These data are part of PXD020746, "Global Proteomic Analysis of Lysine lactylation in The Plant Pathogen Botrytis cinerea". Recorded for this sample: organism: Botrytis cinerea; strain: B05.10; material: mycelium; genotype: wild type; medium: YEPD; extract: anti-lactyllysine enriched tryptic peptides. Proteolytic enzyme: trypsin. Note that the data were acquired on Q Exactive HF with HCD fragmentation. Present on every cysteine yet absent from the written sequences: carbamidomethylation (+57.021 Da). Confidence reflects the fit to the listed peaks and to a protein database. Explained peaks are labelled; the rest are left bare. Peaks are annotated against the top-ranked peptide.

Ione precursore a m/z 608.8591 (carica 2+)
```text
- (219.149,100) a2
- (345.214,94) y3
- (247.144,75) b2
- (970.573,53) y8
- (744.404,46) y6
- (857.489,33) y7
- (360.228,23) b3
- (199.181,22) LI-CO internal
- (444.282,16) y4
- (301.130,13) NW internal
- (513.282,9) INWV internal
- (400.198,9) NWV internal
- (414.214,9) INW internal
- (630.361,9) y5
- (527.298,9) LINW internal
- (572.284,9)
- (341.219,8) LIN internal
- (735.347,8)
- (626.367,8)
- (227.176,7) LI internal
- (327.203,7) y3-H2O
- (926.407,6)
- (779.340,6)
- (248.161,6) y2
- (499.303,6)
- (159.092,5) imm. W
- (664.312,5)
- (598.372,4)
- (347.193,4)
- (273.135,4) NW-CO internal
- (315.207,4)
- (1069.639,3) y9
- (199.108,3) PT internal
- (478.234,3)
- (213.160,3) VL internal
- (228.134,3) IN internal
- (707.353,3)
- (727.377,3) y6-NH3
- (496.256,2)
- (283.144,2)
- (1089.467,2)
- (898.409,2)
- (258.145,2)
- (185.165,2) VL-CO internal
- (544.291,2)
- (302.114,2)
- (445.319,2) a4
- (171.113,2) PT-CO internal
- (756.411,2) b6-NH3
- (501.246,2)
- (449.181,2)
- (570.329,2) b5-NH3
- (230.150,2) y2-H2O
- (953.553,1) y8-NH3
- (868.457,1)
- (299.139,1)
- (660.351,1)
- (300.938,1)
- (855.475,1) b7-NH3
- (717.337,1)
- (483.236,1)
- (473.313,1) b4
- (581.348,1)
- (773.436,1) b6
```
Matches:
1. FVLINWVPTK [firm]
Chemical formula: C61H93N13O13
Intensity explained: 86%
Cleavages seen: 8 of 9
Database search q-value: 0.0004
Measured neutral mass: 1215.704 Da
Stretches of unproven order: T9-K10